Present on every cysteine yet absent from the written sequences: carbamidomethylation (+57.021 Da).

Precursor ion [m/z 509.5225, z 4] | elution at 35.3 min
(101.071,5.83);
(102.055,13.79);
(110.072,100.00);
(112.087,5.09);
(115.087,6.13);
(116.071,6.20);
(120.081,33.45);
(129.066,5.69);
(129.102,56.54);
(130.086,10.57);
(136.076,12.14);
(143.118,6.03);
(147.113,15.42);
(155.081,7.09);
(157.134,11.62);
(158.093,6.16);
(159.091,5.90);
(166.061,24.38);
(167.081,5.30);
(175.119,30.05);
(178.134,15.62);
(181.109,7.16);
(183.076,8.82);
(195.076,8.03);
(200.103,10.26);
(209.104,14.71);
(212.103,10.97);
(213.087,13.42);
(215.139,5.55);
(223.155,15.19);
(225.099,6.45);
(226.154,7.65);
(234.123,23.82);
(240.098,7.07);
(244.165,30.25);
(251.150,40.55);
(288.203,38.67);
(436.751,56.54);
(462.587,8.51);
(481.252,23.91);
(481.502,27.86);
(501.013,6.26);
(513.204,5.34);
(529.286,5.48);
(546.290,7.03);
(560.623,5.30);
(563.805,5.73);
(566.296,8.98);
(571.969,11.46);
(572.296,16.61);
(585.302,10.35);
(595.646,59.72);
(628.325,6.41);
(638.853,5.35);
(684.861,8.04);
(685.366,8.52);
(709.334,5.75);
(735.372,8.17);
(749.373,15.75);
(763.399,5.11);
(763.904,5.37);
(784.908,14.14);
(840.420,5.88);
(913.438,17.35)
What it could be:
1. LHAQAELERDGLREEIR (confidence 99%)
Molecular formula: C85H143N29O29; Theoretical neutral mass: 2034.0606 Da; Intensity explained: 53%; Cleavages seen: 9 of 16; From protein: Syncoilin (SYNC, Q9H7C4); Taxon: Homo sapiens; Measured neutral mass: 2034.061 Da; Residues the ladder does not order: A5-E6, L7-D10, G11-R13
Fragment ions:
mz,ion
175.119,y1
288.203,y2
546.290,y4
436.751,y7++
462.587,y11+++
529.286,y13+++
571.969,y14+++
595.646,y15+++
481.252,y16++++
251.150,b2
158.093,y1-NH3
685.366,y5-NH3
563.805,y9-NH3++
628.325,y10-NH3++
684.861,y11-NH3++
784.908,y13-NH3++
223.155,a2
181.109,int(HA-CO)
200.103,int(AQ)
209.104,int(HA)
101.071,imm(Q)
102.055,imm(E)
110.072,imm(H)
112.087,imm(R-NH3)
481.502,y16++++ 13C

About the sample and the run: Sample species: Homo sapiens. Conditions of this sample: material: primary fibroblasts; treatment: untreated control; extract: cytoplasmic fraction; method: LC-MS/MS data-dependent, Q Exactive, label-free. Digestion enzyme: trypsin. Acquired with HCD fragmentation.